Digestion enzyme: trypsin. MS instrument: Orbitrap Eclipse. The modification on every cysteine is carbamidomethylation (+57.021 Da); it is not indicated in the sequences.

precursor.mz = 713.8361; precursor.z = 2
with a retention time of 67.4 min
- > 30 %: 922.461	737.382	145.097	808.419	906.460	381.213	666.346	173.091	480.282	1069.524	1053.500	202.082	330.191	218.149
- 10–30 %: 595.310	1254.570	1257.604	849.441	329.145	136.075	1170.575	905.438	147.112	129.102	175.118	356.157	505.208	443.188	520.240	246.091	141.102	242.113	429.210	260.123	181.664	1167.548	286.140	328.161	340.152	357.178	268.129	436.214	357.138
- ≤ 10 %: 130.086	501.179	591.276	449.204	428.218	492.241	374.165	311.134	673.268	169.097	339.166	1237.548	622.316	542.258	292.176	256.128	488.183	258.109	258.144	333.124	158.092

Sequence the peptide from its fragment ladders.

The precursor ion at m/z 713.8361 carries charge 2+, so its neutral mass is 1425.658 Da.

y ladder, read from the C-terminal end, beginning with water plus a proton (19.018):
y1 147.112: +128.094 = K
y2 218.149: +71.037 = A
y3 381.213: +163.064 = Y
y4 480.282: +99.069 = V
y5 595.310: +115.028 = D
y6 666.346: +71.036 = A
y7 737.382: +71.036 = A
y8 808.419: +71.037 = A
y9 922.461: +114.042 = N
y10 1053.500: +131.039 = M
y11 1167.548: +114.048 = N
y12 1254.570: +87.022 = S
Step from the last y ion to MH+: 172.09 = a gap that fits A + T (order open)

b ions read from the N-terminal end; the starting point is a proton (1.007):
b2 173.091: +172.084 = a gap that fits A + T (order open)
b3 260.123: +87.032 = S
b4 374.165: +114.042 = N
b5 505.208: +131.043 = M

That gives [172.084 Da]SNMNAAADVYAK; these steps do not settle the rest.

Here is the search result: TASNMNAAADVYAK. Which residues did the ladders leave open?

172.084: TA, 172.085 by calculation
Its calculated mass is 1425.656 Da, and the precursor gives 1425.658.

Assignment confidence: 99%
Ions assigned: [(129.102, "y1-H2O"), (130.086, "y1-NH3"), (136.075, "Imm-Y"), (145.097, "a2"), (147.112, "y1"), (173.091, "b2"), (202.082, "int. SN"), (218.149, "y2"), (242.113, "b3-H2O"), (246.091, "int. NM"), (258.109, "int. AAD"), (260.123, "b3"), (286.140, "int. ADV"), (328.161, "int. NAAA"), (329.145, "int. AAAD"), (333.124, "int. SNM"), (356.157, "b4-H2O"), (357.138, "b4-NH3"), (374.165, "b4"), (381.213, "y3"), (449.204, "int. ADVY"), (480.282, "y4"), (488.183, "b5-NH3"), (505.208, "b5"), (595.310, "y5"), (666.346, "y6"), (673.268, "b7-NH3"), (737.382, "y7"), (808.419, "y8"), (905.438, "y9-NH3"), (922.461, "y9"), (1053.500, "y10"), (1167.548, "y11"), (1237.548, "y12-NH3"), (1254.570, "y12")]
Another precursor seems to contribute: APSTYGGGLSVSSSR (2+), giving b2 169.097, y1 175.118, b3 256.128, b4 357.178, y4 436.214, b5 520.240, y6 622.316, y9 849.441, y10 906.460, y11 1069.524, y12 1170.575, y13 1257.604